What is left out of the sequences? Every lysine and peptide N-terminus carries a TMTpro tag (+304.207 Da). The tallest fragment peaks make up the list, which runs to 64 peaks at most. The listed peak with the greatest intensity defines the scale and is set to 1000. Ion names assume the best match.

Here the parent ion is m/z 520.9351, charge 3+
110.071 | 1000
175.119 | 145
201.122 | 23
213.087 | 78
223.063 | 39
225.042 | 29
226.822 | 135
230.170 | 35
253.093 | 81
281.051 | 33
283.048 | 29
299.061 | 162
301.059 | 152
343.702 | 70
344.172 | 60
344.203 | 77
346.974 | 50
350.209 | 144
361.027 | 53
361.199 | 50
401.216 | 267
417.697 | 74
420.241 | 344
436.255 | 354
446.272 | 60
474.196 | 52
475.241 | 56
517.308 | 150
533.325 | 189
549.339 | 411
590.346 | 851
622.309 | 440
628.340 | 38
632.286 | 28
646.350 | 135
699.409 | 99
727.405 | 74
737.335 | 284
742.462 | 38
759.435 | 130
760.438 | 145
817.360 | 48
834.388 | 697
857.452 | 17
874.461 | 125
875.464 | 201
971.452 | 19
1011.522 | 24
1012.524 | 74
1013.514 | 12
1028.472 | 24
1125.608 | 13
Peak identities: 175.119 y_1, 361.199 y_2, 475.241 y_3, 622.309 y_4, 737.335 y_5, 834.388 y_6, 417.697 y_6^2+, 971.452 y_7, 1028.472 y_8, 420.241 b_1, 533.325 b_2, 590.346 b_3, 727.405 b_4, 344.172 y_2-NH3, 817.360 y_6-NH3, 699.409 a_4, 213.087 internal PD, 474.196 internal PDFN, 110.071 Imm-H
Call: DLGHPDFNWR (prob. 99%)
PTMs: only the fixed ones
Calculated mass: 1559.7806 Da
Precursor mass error: +1.9 ppm
Intensity explained: 58%
Organism: Bdellovibrio bacteriovorus
Neutral mass: 1559.783 Da
Order taken from the database: none
Probable second peptide in the scan: MIHDLEATGIR (3+, m/z 520.62): 446.272 y_4, 517.308 y_5, 549.339 b_2, 646.350 y_6, 759.435 y_7, 874.461 y_8, 1011.522 y_9

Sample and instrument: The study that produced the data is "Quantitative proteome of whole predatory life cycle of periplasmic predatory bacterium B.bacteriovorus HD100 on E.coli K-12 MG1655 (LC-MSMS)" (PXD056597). Species sampled: Bdellovibrio bacteriovorus HD100. Sample conditions: strain: HD100 and K-12 MG1655; material: cell pellet; genotype: wild type; medium: Ca/HEPES buffer. The proteins had been digested by trypsin. Measured on Orbitrap Fusion Lumos.